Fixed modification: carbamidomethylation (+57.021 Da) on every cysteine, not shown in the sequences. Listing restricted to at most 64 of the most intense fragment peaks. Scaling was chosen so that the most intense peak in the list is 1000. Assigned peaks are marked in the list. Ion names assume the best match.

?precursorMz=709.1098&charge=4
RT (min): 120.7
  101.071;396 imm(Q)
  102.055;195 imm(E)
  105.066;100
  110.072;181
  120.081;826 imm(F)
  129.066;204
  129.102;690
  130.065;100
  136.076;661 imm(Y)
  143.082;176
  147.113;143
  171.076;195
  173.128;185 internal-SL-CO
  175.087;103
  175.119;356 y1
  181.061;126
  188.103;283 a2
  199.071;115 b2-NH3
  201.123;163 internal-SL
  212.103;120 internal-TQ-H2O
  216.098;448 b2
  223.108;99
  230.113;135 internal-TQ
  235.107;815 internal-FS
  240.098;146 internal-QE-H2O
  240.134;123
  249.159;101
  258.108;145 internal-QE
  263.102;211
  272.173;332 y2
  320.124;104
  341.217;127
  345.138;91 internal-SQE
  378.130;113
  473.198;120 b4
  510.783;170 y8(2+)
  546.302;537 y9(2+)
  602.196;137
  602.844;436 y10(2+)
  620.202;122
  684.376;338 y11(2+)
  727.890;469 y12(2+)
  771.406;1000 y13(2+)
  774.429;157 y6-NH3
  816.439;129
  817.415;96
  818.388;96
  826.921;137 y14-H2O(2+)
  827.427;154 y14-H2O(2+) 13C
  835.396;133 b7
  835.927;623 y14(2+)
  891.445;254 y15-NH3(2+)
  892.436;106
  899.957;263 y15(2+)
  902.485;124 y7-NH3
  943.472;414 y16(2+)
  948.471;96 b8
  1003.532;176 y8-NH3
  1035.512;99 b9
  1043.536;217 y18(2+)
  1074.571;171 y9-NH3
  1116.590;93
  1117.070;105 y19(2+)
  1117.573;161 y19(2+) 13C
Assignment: NTQEKFSLSQESSYIATQYSLRPR
ID confidence: 99%
Modifications: none; Monoisotopic mass: 2832.4042 Da; Protein match: Delta(14)-sterol reductase LBR (LBR, Q14739); Observed mass: 2832.410 Da; Order not shown by the fragments: N1-T2, Q3-E4, T17-R22

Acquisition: Species of origin: Homo sapiens. Sample conditions: material: peripheral blood mononuclear cells; treatment: untreated control; extract: nuclear proteins; method: Q Exactive LC-MS/MS. For digestion, trypsin was used. For these spectra the fragmentation method was HCD.